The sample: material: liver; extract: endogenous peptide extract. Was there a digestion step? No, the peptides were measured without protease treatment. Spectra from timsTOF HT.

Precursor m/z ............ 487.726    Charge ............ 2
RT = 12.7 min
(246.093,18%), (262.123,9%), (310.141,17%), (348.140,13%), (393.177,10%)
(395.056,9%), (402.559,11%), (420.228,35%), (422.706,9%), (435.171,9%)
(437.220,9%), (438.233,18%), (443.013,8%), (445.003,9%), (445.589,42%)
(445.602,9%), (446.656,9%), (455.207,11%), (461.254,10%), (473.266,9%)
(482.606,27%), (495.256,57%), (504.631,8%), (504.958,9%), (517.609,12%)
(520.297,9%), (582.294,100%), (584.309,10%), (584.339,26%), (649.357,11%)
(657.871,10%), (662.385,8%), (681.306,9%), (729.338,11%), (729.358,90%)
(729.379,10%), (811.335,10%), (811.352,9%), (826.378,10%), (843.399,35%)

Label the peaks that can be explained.
310.141 = y2 | 438.233 = y3 | 495.256 = y4 | 582.294 = y5 | 729.358 = y6 | 843.399 = y7 | 246.093 = b2 | 420.228 = y3-H2O | 826.378 = y7-NH3 | 811.352 = b7-NH3

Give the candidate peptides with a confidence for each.
MNFSGKYQ (99%)

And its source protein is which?
Fatty acid-binding protein, liver (Fabp1, P12710), residues 1 to 8.

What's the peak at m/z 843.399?
The peak at m/z 843.399 comes from y7, that is, the last 7 residues (NFSGKYQ), charge 1+.